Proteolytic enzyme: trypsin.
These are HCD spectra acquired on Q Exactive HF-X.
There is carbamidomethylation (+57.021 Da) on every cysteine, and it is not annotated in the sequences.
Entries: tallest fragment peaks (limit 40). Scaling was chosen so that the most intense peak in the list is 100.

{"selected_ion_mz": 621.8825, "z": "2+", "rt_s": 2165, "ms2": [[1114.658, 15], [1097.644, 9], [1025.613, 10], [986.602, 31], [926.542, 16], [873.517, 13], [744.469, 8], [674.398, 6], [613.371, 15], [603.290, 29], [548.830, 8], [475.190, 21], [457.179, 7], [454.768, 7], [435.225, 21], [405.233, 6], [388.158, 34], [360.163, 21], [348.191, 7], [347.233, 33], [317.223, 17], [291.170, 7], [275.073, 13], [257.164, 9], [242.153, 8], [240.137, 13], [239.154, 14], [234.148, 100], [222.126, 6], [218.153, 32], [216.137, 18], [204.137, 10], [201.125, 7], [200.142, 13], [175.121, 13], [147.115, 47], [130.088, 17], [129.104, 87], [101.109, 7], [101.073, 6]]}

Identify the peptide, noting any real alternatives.
KQLENLTVVAK, 0.99

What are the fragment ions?
immonium Q (101.073), a1 (101.109), y1-H2O (129.104), y1-NH3 (130.088), y1 (147.115), y2-H2O (200.142), y2-NH3 (201.125), y2 (218.153), b2-H2O (239.154), b2-NH3 (240.137), b2 (257.164), y3 (317.223), b7-H2O++ (405.233), b8-H2O++ (454.768), b10++ (548.830), precursor-NH3++ (613.371), y7 (744.469), y8 (873.517), b8 (926.542), y9 (986.602), b9 (1025.613), y10-NH3 (1097.644), y10 (1114.658)

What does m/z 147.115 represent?
Ion: y1. m/z: 147.115. Corresponds to the last residue (K), charge 1+.

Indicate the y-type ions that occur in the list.
y1, y2, y3, y7, y8, y9 and y10.

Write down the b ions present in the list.
b2, b8, b9 and b10.